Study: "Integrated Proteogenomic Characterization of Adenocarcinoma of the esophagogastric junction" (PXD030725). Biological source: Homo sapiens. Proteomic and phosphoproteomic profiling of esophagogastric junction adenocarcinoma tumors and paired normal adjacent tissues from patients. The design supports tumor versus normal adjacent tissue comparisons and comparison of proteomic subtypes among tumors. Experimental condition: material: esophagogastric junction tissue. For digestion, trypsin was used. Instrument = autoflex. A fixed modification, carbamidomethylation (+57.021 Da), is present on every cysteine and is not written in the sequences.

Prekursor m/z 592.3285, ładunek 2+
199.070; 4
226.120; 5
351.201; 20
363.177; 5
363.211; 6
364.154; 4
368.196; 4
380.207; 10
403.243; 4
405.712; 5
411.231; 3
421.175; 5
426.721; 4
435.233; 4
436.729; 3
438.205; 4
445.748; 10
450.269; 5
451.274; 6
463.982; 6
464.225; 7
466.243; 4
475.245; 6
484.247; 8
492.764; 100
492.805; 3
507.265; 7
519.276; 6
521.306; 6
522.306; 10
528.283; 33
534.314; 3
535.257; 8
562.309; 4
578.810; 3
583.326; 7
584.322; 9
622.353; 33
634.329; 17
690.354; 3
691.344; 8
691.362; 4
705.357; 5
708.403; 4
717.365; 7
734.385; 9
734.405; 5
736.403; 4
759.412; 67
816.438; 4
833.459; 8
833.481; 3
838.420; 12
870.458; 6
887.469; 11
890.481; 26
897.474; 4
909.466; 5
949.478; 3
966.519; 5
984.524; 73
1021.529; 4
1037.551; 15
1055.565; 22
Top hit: KAPQHTAVGFK [near certain]
Modifications: none | Calculated monoisotopic mass: 1182.6509 Da | Intensity explained: 77% | Cleavages seen: 10 of 10 | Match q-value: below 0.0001 | From protein: 26S proteasome non-ATPase regulatory subunit 3 (PSMD3, O43242) | Species: Homo sapiens
Explained peaks: 226.120 (int(PQ)), 351.201 (y_3), 363.177 (int(PQH)), 380.207 (y_7 2+), 435.233 (y_8-H2O 2+), 438.205 (int(QHTA)), 445.748 (b_9 2+), 450.269 (y_4), 464.225 (int(PQHT)), 484.247 (y_9-NH3 2+), 492.764 (y_9 2+), 519.276 (b_10 2+), 521.306 (y_5), 528.283 (y_10 2+), 534.314 (a_5), 535.257 (int(PQHTA)), 562.309 (b_5), 583.326 (p-H2O 2+), 622.353 (y_6), 634.329 (int(PQHTAV)), 717.365 (b_7-NH3), 734.385 (b_7), 759.412 (y_7), 816.438 (b_8-NH3), 833.459 (b_8), 887.469 (y_8), 890.481 (b_9), 966.519 (y_9-H2O), 984.524 (y_9), 1037.551 (b_10), 1055.565 (y_10)